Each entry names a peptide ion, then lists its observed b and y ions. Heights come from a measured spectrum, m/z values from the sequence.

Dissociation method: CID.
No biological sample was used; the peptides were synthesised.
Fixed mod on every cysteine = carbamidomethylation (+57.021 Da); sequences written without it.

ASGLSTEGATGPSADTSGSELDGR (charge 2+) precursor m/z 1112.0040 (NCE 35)
329.182 10 b4
347.167 130 y3
460.251 90 y4
589.294 60 y5
597.765 10 y12^2+
646.304 40 b7
676.326 50 y6
703.326 40 b8
725.326 20 y15^2+
733.348 190 y7
760.845 10 y16^2+
774.363 80 b9
789.356 10 y17^2+
820.380 170 y8
853.877 10 y18^2+
875.411 120 b10
904.401 60 y19^2+
921.427 370 y9
932.432 100 b11
947.917 80 y20^2+
1004.459 50 y21^2+
1032.969 80 y22^2+
1036.454 300 y10
1076.485 70 y23^2+
1187.554 70 b14
1194.523 30 y12
1291.576 679 y13
1302.581 140 b15
1348.598 999 y14
1403.629 50 b16
1449.645 699 y15
1490.661 30 b17
1520.682 150 y16
1547.682 20 b18
1577.704 480 y17
1634.714 30 b19
1706.746 90 y18
1763.757 50 b20
1807.794 50 y19
1876.841 200 b21
1894.826 40 y20
1991.868 90 b22

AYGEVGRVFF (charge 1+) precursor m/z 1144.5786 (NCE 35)
412.223 10 y3
421.172 50 b4
520.240 60 b5
568.324 50 y4
577.262 120 b6
625.346 90 y5
724.414 999 y6
733.363 679 b7
832.431 300 b8
853.457 50 y7
910.478 170 y8
979.500 579 b9
1073.542 70 y9

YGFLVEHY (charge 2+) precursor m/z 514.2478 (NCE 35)
182.081 50 y1
221.092 280 b2
319.140 130 y2
368.160 549 b3
404.205 210 y6^2+
423.711 60 b7^2+
432.716 30 y7^2+
448.183 440 y3
481.245 310 b4
547.251 999 y4
580.313 220 b5
660.335 879 y5
709.356 40 b6
807.404 509 y6
846.414 90 b7
864.425 260 y7

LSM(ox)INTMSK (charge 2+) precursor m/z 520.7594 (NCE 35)
201.123 200 b2
233.620 25 y4^2+
234.145 150 y2
348.159 200 b3
365.185 150 y3
420.701 999 y7^2+
461.243 175 b4
464.217 624 y8^2+
466.233 225 y4
575.286 75 b5
580.276 749 y5
676.333 75 b6
693.360 849 y6
807.374 75 b7
840.395 999 y7
894.406 50 b8
927.427 425 y8

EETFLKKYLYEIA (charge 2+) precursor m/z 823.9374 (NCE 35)
259.092 13 b2
360.140 117 b3
495.245 65 y4
507.209 78 b4
514.295 13 y8^2+
520.277 13 b8^2+
570.837 26 y9^2+
576.819 39 b9^2+
620.293 182 b5
644.371 104 y10^2+
658.350 156 b10^2+
694.895 726 y11^2+
722.872 493 b11^2+
748.388 117 b6
759.416 221 y12^2+
771.392 117 y6
779.414 999 b12^2+
876.483 169 b7
899.487 298 y7
1027.582 246 y8
1039.546 117 b8
1140.666 156 y9
1152.630 428 b9
1287.735 65 y10
1315.693 324 b10
1388.782 26 y11
1444.736 78 b11

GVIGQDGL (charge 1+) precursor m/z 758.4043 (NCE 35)
270.181 40 b3
304.150 50 y3
327.203 30 b4
432.209 60 y4
455.261 180 b5
489.230 470 y5
570.288 350 b6
602.314 999 y6
627.310 140 b7

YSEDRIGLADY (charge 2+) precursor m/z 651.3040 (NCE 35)
251.103 110 b2
297.108 270 y2
368.145 120 y3
380.145 10 b3
467.735 60 b8^2+
481.229 60 y4
495.172 60 b4
503.254 70 b9^2+
526.256 50 y9^2+
538.251 130 y5
560.767 999 b10^2+
569.772 30 y10^2+
764.357 360 b6
807.436 80 y7
821.379 140 b7
922.463 100 y8
934.463 490 b8
1005.500 470 b9
1051.505 180 y9
1120.527 160 b10
1138.537 70 y10

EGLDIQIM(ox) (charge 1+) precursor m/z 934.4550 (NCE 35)
279.137 10 y2
407.196 200 y3
415.182 20 b4
520.280 50 y4
528.266 70 b5
635.307 30 y5
656.325 390 b6
748.391 30 y6
769.409 999 b7

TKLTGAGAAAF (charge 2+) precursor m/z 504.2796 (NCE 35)
166.086 310 y1
230.150 140 b2
237.123 190 y2
286.674 10 b6^2+
308.160 60 y3
343.234 120 b3
350.703 10 b8^2+
379.198 50 y4
386.222 90 b9^2+
421.740 290 b10^2+
436.219 150 y5
444.282 340 b4
453.756 50 y10^2+
564.278 330 y7
572.340 280 b6
629.362 60 b7
665.325 170 y8
700.399 210 b8
771.436 519 b9
778.409 330 y9
842.473 999 b10

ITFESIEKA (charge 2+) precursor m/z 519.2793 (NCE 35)
215.139 280 b2
218.150 70 y2
347.193 60 y3
412.213 130 y7^2+
460.277 70 y4
462.737 20 y8^2+
474.755 290 b8^2+
491.250 100 b4
547.309 170 y5
578.282 30 b5
676.351 150 y6
691.366 70 b6
820.409 250 b7
823.420 999 y7
924.467 150 y8
948.504 20 b8

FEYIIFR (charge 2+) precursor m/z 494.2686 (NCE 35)
175.119 30 y1
277.118 490 b2
322.187 100 y2
356.213 30 y5^2+
435.271 240 y3
440.182 170 b3
548.355 210 y4
553.266 100 b4
666.350 40 b5
711.419 999 y5
813.418 20 b6
840.461 30 y6

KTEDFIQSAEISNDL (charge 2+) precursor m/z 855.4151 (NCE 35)
247.129 20 y2
359.193 20 b3
361.172 50 y3
431.719 10 b7^2+
448.204 350 y4
474.219 50 b4
510.753 20 b9^2+
561.288 300 y5
575.275 30 b10^2+
621.288 170 b5
631.817 80 b11^2+
675.333 80 b12^2+
690.330 300 y6
732.354 170 b13^2+
734.372 659 b6
761.368 140 y7
789.868 899 b14^2+
862.430 180 b7
949.463 170 b8
976.458 450 y9
1020.500 490 b9
1089.542 100 y10
1149.542 569 b10
1236.611 40 y11
1262.626 999 b11
1349.658 130 b12
1351.638 40 y12
1463.701 20 b13